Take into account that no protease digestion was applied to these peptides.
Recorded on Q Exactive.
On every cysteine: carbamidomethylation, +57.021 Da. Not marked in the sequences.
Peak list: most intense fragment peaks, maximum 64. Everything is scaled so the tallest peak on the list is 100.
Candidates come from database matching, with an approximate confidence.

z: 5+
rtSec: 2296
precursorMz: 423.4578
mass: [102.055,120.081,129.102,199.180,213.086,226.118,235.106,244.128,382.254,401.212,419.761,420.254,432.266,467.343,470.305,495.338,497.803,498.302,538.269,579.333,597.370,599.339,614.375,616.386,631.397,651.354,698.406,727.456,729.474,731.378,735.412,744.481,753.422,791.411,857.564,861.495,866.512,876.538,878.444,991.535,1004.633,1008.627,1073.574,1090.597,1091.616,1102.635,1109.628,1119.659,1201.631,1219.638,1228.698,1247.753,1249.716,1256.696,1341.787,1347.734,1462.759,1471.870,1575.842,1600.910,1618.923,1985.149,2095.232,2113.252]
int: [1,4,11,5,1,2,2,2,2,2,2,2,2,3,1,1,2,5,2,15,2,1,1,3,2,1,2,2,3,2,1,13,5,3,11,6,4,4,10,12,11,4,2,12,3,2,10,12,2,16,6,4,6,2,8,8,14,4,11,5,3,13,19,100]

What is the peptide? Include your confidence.
PRKIEEIKDFLLTARRK (confidence 99%)

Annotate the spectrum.
102.055	imm E
120.081	imm F
129.102	y(1)-H2O
382.254	b(3)
467.343	a(4)
495.338	b(4)
497.803	b(8)++
614.375	y(5)-NH3
631.397	y(5)
727.456	y(6)-NH3
735.412	b(6)-H2O
744.481	y(6)
753.422	b(6)
857.564	y(7)
866.512	b(7)
1004.633	y(8)
1091.616	b(9)-H2O
1102.635	y(9)-NH3
1109.628	b(9)
1119.659	y(9)
1228.698	a(10)
1247.753	y(10)
1256.696	b(10)
1471.870	y(12)-H2O
1600.910	y(13)-H2O
1618.923	y(13)
2113.252	precursor

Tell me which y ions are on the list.
y5, y6, y7, y8, y9, y10 and y13.

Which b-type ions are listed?
b3, b4, b6, b7, b8, b9 and b10.